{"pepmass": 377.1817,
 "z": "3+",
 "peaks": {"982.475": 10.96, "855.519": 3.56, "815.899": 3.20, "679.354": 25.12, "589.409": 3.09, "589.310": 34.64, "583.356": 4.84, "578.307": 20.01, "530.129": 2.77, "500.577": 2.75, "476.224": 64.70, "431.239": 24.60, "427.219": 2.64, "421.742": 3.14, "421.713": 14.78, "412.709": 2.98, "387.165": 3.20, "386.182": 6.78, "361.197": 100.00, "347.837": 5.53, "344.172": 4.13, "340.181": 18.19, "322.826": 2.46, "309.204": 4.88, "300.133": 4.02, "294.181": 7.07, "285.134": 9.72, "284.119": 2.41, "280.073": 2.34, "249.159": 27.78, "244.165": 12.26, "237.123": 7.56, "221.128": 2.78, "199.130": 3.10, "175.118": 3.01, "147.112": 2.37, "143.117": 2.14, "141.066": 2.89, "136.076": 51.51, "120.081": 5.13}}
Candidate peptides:
  EGTYTFHFK (prob. 0.99)
Elemental formula: C54H72N12O15 | Theoretical neutral mass: 1128.5240 Da | Precursor mass error: -0.7 ppm | Explained intensity: 37% | From protein: DNA-directed RNA polymerase subunit beta'' (rpoC2, P56764) | Protein's organism: Arabidopsis thaliana | Precursor neutral mass: 1128.523 Da | Order taken from the database: E1-T3
Fragment matches:
- imm Y, 136.076
- y5, 679.354
- y3, 431.239
- y4, 578.307
- y5++, 340.181
- y6++, 421.713
- y8-H2O, 982.475
- y2, 294.181
- int TFH, 386.182
- imm F, 120.081
- y6-H2O++, 412.709
- y1, 147.112

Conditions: Organism(s): Arabidopsis thaliana. Sample details: strain: Col-0; extract: anti-YFP co-immunoprecipitate. The digestion used trypsin. Instrument: Q Exactive. Note that fragments of known charge are reported as if singly charged.